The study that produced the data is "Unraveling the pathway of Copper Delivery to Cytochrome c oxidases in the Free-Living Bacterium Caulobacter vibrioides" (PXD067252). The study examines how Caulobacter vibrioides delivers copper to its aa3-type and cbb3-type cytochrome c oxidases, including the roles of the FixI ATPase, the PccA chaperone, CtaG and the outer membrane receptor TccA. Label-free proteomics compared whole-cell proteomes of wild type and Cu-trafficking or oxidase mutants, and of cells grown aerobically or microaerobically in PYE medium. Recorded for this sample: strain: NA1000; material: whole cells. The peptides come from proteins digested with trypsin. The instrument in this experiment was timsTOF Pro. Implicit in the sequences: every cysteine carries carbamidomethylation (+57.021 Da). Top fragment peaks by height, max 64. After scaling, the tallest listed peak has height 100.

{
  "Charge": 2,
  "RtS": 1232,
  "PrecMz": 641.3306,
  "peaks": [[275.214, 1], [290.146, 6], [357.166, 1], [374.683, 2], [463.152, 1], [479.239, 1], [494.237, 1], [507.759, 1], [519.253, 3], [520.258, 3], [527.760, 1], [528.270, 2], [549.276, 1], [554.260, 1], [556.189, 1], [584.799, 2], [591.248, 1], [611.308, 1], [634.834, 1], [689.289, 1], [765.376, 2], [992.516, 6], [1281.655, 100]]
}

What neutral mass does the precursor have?
The value is 1280.647 Da, the product of (m/z − 1.00728) and 2.

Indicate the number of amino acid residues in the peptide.
Number of residues: 11.

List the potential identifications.
LNPPLRGEDDR (prob. 99%)

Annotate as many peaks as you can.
[(290.146, "y2"), (479.239, "y8^2"), (519.253, "y9-17^2"), (527.760, "y9^2"), (584.799, "y10^2"), (591.248, "y5"), (992.516, "b9"), (1281.655, "parent")]

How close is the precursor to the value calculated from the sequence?
The calculated m/z comes out at 641.3309, for an error of -0.5 ppm.

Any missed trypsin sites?
1 found, after R6.

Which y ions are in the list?
y2, y5, y8, y9 and y10.

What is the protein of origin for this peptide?
Dihydroorotase (CCNA_02526, A0A0H3CAV9), residues 285 to 295.